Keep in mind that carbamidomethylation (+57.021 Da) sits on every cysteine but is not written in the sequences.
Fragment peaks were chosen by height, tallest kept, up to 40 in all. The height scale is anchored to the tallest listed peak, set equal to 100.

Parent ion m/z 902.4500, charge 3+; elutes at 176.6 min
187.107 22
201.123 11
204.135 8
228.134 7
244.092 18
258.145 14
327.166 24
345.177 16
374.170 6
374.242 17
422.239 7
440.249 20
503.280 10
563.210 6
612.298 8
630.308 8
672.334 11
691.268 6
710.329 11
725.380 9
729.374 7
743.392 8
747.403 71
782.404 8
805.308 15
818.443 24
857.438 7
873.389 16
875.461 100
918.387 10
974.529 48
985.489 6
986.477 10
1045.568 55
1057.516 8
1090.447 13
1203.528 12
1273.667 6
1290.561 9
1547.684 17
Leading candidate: SVASIGDINQDGFQDIAVGAPFEGLGK (0.99)
Mods: none | Intensity explained: 78% | Backbone bonds with an ion: 17 of 26
Fragment matches: y2 +GK (204.135) | y4 +GL (374.242) | y5 +E (503.280) | y7 +PF (747.403) | y8 +A (818.443) | y9 +G (875.461) | y10 +V (974.529) | y11 +A (1045.568) | y13 +DI (1273.667) | b2 +SV (187.107) | b3 +A (258.145) | b4 +S (345.177) | b7 +IGD (630.308) | b8 +I (743.392) | b9 +N (857.438) | b10 +Q (985.489) | b15 (1547.684) | b4-H2O (327.166) | b5-H2O (440.249) | b7-H2O (612.298) | b8-H2O (725.380) | int(SI) (201.123) | int(IN) (228.134) | int(QD) (244.092) | int(PFE) (374.170)

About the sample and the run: The sample derives from Homo sapiens. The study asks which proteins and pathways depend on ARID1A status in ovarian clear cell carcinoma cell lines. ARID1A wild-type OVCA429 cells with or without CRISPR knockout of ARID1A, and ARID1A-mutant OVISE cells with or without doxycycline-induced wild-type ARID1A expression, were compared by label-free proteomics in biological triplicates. Sample conditions: material: cultured cells; medium: RPMI 1640 with 10% fetal calf serum. Precursors were fragmented using HCD.